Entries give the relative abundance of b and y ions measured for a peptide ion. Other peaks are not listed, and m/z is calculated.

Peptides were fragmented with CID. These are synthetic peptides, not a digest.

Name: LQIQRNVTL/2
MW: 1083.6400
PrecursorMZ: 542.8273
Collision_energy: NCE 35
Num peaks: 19
233.15 320 y2
242.15 260 b2
332.22 9 y3
355.23 79 b3
377.22 14 b6^2
422.26 45 y7^2
426.76 185 b7^2
446.26 23 y4
477.28 999 b8^2
483.29 47 b4
486.29 68 y8^2
602.36 108 y5
639.39 53 b5
730.42 187 y6
753.44 38 b6
843.50 469 y7
852.51 669 b7
953.55 35 b8
971.56 7 y8

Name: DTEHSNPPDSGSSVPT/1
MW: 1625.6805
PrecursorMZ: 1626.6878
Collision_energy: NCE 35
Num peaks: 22
483.18 11 b4
547.27 3 y6
570.22 30 b5
634.30 3 y7
684.26 145 b6
749.33 2 y8
781.31 60 b7
846.38 10 y9
878.36 19 b8
943.44 999 y10
993.39 349 b9
1057.48 79 y11
1080.42 66 b10
1137.44 45 b11
1144.51 31 y12
1224.48 71 b12
1281.57 117 y13
1311.51 82 b13
1410.58 947 b14
1410.61 947 y14
1507.63 46 b15
1511.66 110 y15

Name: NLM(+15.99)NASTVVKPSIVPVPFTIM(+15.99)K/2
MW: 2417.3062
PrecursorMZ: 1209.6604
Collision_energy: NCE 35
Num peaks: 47
375.17 5 b3
407.23 9 y3
489.21 5 b4
508.28 27 y4
560.25 69 b5
586.31 4 b11^2
624.36 38 y11^2
647.28 11 b6
655.35 19 y5
686.37 4 b13^2
748.33 39 b7
752.40 407 y6
784.43 16 b15^2
786.47 10 y14^2
833.96 7 b16^2
836.00 5 y15^2
847.40 127 b8
851.47 11 y7
882.49 46 b17^2
886.52 16 y16^2
946.47 167 b9
948.52 447 y8
956.02 6 b18^2
965.56 23 y18^2
1022.58 38 y19^2
1047.59 194 y9
1074.56 33 b10
1096.10 61 y20^2
1136.61 93 b21^2
1152.64 27 y21^2
1160.67 30 y10
1171.61 10 b11
1247.71 45 y11
1258.65 8 b12
1344.76 999 y12
1371.73 109 b13
1470.80 356 b14
1472.85 453 y13
1567.85 9 b15
1571.92 302 y14
1666.92 436 b16
1670.99 79 y15
1763.97 9 b17
1772.04 67 y16
1859.07 101 y17
1911.04 47 b18
1930.11 20 y18

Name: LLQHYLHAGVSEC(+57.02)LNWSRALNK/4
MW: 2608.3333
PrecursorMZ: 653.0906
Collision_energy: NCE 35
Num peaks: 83
187.62 1 y3^2
201.13 6 y5^3
223.14 4 y4^2
227.18 79 b2
230.14 3 y6^3
261.16 34 y2
292.17 10 y7^3
301.19 36 y5^2
302.50 6 b7^3
326.18 10 b8^3
328.18 7 b5^2
330.18 11 y8^3
344.71 20 y6^2
345.19 20 b9^3
355.23 42 b3
367.88 20 y9^3
374.24 65 y3
378.21 8 b10^3
384.72 10 b6^2
407.22 18 b11^3
421.22 8 y10^3
437.75 39 y7^2
445.28 42 y4
450.24 17 b12^3
453.25 358 b7^2
464.23 31 y11^3
488.77 167 b8^2
492.29 44 b4
493.25 28 y12^3
494.77 54 y8^2
503.58 31 b13^3
517.28 198 b9^2
526.27 28 y13^3
541.28 27 b14^3
545.28 16 y14^3
551.31 61 y9^2
566.82 136 b10^2
579.29 36 b15^3
601.38 100 y5
610.33 129 b11^2
614.64 342 y16^3
631.33 155 y10^2
641.32 136 b16^3
655.36 8 b5
670.33 39 b17^3
674.85 57 b12^2
688.41 91 y6
695.85 107 y11^2
706.69 198 y18^3
722.36 160 b18^3
739.36 566 y12^2
746.04 295 b19^3
754.87 244 b13^2
768.44 135 b6
795.06 457 y20^3
811.41 113 b14^2
817.41 897 y14^2
821.75 171 b21^3
852.93 999 y15^2
868.43 139 b15^2
874.49 116 y7
905.50 97 b7
921.46 201 y16^2
961.47 35 b16^2
976.54 18 b8
978.00 203 y17^2
988.53 65 y8
1004.99 6 b17^2
1033.56 28 b9
1083.04 9 b18^2
1101.62 23 y9
1118.56 53 b19^2
1128.06 17 y19^2
1132.63 20 b10
1175.10 15 b20^2
1219.66 3 b11
1261.65 14 y10
1348.70 4 b12
1390.69 2 y11
1477.72 4 y12
1576.79 2 y13
1633.81 1 y14
1735.86 1 b15

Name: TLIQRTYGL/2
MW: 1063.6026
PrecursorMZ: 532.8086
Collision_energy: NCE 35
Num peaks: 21
189.12 150 y2
215.14 432 b2
305.17 1 y5^2
328.22 153 b3
352.19 108 y3
357.22 5 b6^2
369.20 9 y6^2
425.74 999 y7^2
438.75 107 b7^2
453.23 124 y4
456.28 60 b4
467.26 170 b8^2
482.28 47 y8^2
609.34 306 y5
612.38 127 b5
713.43 195 b6
737.39 680 y6
850.48 992 y7
876.49 398 b7
933.52 83 b8
963.56 8 y8

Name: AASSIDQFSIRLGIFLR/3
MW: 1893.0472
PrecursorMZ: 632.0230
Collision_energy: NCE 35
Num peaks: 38
218.14 1 y3^2
230.11 26 b3
288.20 67 y2
303.19 3 y5^2
317.15 17 b4
430.23 55 b5
435.27 64 y3
437.78 125 y7^2
494.33 62 y8^2
537.84 210 y9^2
545.26 45 b6
548.36 87 y4
588.80 115 b11^2
605.38 335 y5
611.38 236 y10^2
645.35 81 b12^2
673.86 93 b13^2
675.41 172 y11^2
718.46 54 y6
730.40 65 b14^2
732.92 509 y12^2
789.46 443 y13^2
803.93 42 b15^2
820.38 30 b8
832.98 431 y14^2
860.48 30 b16^2
874.56 69 y7
876.49 999 y15^2
907.42 14 b9
912.01 22 y16^2
987.65 9 y8
1020.50 20 b10
1074.68 13 y9
1176.60 4 b11
1221.75 1 y10
1346.71 1 b13
1349.81 1 y11
1464.83 1 y12

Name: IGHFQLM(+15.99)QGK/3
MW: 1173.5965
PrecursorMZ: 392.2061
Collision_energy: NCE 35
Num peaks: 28
147.11 13 y1
154.59 1 b3^2
166.60 2 y3^2
171.11 7 b2
204.13 39 y2
228.12 4 b4^2
240.12 25 y4^2
292.15 68 b5^2
296.66 131 y5^2
308.17 84 b3
332.19 136 y3
348.70 74 b6^2
360.69 32 y6^2
422.21 74 b7^2
434.22 114 y7^2
455.24 33 b4
479.23 374 y4
486.24 29 b8^2
502.75 51 y8^2
514.75 62 b9^2
531.26 999 y9^2
583.30 179 b5
592.31 222 y5
696.38 35 b6
720.37 14 y6
843.42 7 b7
867.44 37 y7
1028.50 1 b9